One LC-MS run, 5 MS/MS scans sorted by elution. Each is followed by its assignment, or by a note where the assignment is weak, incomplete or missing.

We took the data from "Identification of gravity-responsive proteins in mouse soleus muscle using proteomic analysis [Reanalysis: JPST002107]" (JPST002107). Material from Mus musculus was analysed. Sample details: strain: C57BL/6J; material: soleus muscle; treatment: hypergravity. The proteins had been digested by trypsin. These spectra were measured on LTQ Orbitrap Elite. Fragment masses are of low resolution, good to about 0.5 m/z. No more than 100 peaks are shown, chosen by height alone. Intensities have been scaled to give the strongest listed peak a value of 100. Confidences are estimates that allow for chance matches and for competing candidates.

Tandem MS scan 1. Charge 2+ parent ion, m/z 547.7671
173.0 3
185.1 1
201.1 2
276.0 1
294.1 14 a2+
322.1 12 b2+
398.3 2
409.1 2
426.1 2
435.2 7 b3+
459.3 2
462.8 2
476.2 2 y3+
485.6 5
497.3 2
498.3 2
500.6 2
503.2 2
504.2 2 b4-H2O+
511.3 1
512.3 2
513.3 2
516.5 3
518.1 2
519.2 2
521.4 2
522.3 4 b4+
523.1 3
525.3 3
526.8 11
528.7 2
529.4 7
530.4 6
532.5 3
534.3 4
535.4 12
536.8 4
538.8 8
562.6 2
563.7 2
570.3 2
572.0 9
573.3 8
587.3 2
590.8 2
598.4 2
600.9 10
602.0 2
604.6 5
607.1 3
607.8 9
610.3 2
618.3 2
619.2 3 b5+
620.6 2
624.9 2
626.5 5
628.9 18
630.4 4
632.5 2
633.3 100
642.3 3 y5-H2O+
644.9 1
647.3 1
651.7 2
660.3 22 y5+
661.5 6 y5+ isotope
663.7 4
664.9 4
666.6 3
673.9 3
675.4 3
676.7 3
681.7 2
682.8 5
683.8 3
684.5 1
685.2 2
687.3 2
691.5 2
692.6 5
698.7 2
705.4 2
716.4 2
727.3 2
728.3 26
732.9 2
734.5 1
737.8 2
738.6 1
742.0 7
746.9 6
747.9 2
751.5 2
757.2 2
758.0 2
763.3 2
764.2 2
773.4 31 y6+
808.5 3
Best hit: [+57.0215]-TYISPWDR
Conf.: 0.30
Close rivals: something unlisted (prob. 0.70)

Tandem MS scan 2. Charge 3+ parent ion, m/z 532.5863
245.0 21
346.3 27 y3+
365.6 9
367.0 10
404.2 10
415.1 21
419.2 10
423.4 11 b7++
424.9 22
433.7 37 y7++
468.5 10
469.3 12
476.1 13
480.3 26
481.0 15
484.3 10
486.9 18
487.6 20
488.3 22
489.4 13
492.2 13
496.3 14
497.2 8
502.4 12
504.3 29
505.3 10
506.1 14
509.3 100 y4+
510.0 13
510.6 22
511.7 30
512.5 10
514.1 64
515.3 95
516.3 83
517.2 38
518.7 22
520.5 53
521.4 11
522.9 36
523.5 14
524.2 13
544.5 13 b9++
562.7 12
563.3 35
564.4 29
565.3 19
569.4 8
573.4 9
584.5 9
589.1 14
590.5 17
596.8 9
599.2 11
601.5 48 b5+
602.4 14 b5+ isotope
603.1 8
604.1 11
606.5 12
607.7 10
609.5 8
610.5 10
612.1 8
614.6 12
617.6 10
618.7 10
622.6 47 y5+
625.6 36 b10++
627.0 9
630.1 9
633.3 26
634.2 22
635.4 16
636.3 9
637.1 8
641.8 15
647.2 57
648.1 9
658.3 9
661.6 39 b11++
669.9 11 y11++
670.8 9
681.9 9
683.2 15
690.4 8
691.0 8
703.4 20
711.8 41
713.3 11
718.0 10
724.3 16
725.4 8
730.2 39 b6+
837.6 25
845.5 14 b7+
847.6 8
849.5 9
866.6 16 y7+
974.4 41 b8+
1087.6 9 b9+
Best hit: [+57.0215]-SIDDLEDELYAQK
Conf.: 0.65
Close rivals: something unlisted (prob. 0.35)

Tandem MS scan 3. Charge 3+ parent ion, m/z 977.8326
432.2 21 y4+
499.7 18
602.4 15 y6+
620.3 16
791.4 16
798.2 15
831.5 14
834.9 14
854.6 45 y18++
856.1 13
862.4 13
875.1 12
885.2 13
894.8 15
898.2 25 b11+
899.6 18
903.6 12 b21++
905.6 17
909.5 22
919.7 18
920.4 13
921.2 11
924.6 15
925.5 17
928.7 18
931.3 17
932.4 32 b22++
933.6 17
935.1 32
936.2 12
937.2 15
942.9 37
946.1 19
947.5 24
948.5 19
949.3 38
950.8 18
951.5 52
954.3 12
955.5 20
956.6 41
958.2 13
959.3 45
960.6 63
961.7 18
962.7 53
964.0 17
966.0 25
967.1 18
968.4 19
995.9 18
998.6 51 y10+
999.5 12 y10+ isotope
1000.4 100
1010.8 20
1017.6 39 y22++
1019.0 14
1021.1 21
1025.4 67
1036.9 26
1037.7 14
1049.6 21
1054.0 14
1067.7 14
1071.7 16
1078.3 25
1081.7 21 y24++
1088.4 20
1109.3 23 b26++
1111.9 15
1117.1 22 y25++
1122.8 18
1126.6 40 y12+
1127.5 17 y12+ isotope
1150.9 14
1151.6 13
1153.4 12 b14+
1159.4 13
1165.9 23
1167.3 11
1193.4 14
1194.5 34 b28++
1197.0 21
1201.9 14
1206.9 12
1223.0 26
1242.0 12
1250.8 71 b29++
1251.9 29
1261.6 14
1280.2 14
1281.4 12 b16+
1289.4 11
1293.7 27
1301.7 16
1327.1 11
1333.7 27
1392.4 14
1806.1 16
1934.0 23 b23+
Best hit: GPSGEP[+15.9949]GTAGAPGTAGP[+15.9949]QGLLGAP[+15.9949]GILGLP[+15.9949]GSR
Conf.: 0.30
Close rivals: GPSGEP[+15.9949]GTAGAP[+15.9949]GTAGPQGLLGAP[+15.9949]GILGLP[+15.9949]GSR (prob. 0.05); something unlisted (prob. 0.65)
The doubt is over which residue is modified.

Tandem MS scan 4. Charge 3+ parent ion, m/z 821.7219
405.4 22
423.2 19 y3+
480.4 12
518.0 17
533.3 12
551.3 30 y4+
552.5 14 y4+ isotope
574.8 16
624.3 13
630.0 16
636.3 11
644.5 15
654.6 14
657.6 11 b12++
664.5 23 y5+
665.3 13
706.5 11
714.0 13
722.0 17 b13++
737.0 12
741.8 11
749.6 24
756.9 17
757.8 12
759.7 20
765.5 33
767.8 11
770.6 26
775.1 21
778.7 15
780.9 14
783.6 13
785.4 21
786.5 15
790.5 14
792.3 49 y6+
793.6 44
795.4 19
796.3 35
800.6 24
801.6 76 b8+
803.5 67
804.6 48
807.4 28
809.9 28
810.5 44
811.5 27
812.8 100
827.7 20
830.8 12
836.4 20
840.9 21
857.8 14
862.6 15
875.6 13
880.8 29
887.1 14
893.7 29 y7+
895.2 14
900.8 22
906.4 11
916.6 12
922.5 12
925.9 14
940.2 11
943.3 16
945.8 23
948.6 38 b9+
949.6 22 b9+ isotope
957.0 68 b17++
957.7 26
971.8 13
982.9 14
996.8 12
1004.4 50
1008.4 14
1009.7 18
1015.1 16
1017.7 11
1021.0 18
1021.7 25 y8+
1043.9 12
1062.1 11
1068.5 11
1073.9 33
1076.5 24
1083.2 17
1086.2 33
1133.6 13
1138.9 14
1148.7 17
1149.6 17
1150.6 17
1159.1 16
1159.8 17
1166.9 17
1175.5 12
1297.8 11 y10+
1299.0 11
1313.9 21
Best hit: [+57.0215]-IEGGSSNVFSMFEQTQIQEFK
Conf.: 0.50
Close rivals: IE[+57.0215]GGSSNVFSMFEQTQIQEFK (prob. 0.20); something unlisted (prob. 0.30)
The doubt is over which residue is modified.

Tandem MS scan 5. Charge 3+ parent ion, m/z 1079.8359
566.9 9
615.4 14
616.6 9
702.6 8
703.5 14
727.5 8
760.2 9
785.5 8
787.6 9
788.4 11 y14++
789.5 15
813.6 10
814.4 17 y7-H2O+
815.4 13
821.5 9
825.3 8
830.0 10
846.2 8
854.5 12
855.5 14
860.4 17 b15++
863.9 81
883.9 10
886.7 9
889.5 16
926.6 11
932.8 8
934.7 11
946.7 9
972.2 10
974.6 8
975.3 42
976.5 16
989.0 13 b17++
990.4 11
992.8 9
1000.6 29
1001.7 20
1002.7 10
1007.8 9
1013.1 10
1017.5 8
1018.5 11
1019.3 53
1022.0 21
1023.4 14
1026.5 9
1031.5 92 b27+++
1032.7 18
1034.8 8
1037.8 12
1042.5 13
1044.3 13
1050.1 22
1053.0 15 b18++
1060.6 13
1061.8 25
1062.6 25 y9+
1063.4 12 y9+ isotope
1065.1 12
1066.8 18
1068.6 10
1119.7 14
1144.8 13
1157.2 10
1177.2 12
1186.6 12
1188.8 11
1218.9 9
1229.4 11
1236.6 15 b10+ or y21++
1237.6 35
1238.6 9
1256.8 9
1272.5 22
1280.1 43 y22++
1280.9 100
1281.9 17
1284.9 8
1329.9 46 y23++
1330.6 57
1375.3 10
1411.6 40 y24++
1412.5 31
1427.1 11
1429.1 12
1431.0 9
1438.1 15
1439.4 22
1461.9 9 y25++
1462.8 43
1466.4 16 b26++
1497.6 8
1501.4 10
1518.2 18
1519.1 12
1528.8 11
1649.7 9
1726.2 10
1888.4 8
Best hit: AIMTYVSC[+57.0215]FYHAFAGAE[+57.0215]QAETAANRIC[+57.0215]K
Conf.: 0.40
Close rivals: AIMTYVSC[+57.0215]FYH[+57.0215]AFAGAEQAETAANRIC[+57.0215]K (prob. 0.25); something unlisted (prob. 0.35)
The doubt is over which residue is modified.